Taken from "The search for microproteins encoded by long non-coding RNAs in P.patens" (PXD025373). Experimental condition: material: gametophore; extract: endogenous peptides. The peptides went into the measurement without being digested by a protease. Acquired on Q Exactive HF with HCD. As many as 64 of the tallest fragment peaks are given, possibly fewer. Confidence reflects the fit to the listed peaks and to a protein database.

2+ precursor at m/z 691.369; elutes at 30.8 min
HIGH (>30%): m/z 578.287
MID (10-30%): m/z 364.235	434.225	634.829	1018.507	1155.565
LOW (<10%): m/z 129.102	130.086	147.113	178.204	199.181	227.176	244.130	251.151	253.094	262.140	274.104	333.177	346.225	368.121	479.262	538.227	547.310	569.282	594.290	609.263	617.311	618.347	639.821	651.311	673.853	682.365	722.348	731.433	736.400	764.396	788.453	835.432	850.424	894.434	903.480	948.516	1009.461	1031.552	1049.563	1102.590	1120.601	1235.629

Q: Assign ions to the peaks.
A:
| m/z | ion |
|---|---|
| 147.113 | y1 +K |
| 262.140 | y2 +D |
| 333.177 | y3 +A |
| 434.225 | y4 +T |
| 547.310 | y5 +I |
| 618.347 | y6 +A |
| 731.433 | y7 +I |
| 788.453 | y8 +G |
| 903.480 | y9 +D |
| 1018.507 | y10 +D |
| 1155.565 | y11 +H |
| 578.287 | y11 2+ |
| 634.829 | y12 2+ +L |
| 227.176 | b2 +IL |
| 364.235 | b3 +H |
| 479.262 | b4 +D |
| 594.290 | b5 +D |
| 651.311 | b6 +G |
| 764.396 | b7 +I |
| 835.432 | b8 +A |
| 948.516 | b9 +I |
| 1049.563 | b10 +T |
| 1120.601 | b11 +A |
| 1235.629 | b12 +D |
| 129.102 | y1-H2O |
| 130.086 | y1-NH3 |
| 244.130 | y2-H2O |
| 569.282 | y11-H2O 2+ |
| 346.225 | b3-H2O |
| 1031.552 | b10-H2O |
| 1102.590 | b11-H2O |
| 199.181 | a2 |
| 736.400 | a7 |
| 682.365 | prec-H2O 2+ |
| 251.151 | internal LH |
| 253.094 | internal HD |
| 368.121 | internal HDD |

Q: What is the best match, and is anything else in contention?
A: ILHDDGIAITADK - very strong, 99%

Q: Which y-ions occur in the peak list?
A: y1, y2, y3, y4, y5, y6, y7, y8, y9, y10, y11 and y12.

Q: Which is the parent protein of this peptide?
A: 60S acidic ribosomal protein P1 (LOC112272969, A0A2K1ITT4), residues 91 to 103 (other genes whose proteins hold it: 5).

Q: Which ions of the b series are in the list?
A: b2, b3, b4, b5, b6, b7, b8, b9, b10, b11 and b12.

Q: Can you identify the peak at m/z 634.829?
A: m/z 634.829 is labelled y12 2+, which refers to the last 12 residues (LHDDGIAITADK), charge 2+.